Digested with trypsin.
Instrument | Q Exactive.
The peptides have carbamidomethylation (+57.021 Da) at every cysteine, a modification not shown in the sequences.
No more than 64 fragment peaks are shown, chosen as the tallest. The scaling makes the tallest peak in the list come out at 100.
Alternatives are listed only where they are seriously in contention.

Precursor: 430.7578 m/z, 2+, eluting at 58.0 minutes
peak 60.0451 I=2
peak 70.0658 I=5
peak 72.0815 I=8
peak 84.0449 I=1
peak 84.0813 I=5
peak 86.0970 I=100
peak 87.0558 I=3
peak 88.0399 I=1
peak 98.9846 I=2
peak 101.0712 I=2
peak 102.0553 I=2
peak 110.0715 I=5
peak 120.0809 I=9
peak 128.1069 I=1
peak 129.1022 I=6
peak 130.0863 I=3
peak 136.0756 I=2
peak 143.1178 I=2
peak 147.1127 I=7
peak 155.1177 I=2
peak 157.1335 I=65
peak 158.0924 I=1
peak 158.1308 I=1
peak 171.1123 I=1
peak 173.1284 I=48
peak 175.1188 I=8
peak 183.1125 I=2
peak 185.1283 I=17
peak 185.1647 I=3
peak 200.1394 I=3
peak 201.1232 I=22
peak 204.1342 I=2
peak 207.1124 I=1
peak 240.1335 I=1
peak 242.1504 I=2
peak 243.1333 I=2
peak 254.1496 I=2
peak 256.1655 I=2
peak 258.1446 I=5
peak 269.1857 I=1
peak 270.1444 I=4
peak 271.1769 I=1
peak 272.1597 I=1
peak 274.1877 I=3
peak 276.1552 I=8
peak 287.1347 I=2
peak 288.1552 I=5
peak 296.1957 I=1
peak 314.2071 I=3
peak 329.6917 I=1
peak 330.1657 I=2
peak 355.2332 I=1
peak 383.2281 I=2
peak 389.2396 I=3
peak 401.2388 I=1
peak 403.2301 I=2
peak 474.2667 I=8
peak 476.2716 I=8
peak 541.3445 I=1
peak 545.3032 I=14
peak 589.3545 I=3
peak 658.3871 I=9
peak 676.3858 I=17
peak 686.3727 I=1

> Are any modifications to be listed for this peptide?
No modification to report.

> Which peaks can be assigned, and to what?
immonium S = 60.0451, immonium E-H2O = 84.0449, immonium K-NH3 = 84.0813, immonium L/I = 86.0970, immonium E = 102.0553, y1-H2O = 129.1022, y1-NH3 = 130.0863, y1 = 147.1127, a2 = 157.1335, int LS-CO = 173.1284, int LS-H2O = 183.1125, b2 = 185.1283, int LS = 201.1232, int LE = 243.1333, b3-H2O = 254.1496, y2-H2O = 258.1446, int SLS-H2O = 270.1444, b3 = 272.1597, y2 = 276.1552, int SLS = 288.1552, int LSL-H2O = 296.1957, int LSL = 314.2071, y6-H2O++ = 329.6917, int SLE = 330.1657, y3 = 389.2396, int LSLS = 401.2388, y4 = 476.2716, y5 = 589.3545, y6 = 676.3858

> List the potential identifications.
ALSLSLEK
Reliability: very high, 99%

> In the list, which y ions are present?
y1, y2, y3, y4, y5 and y6.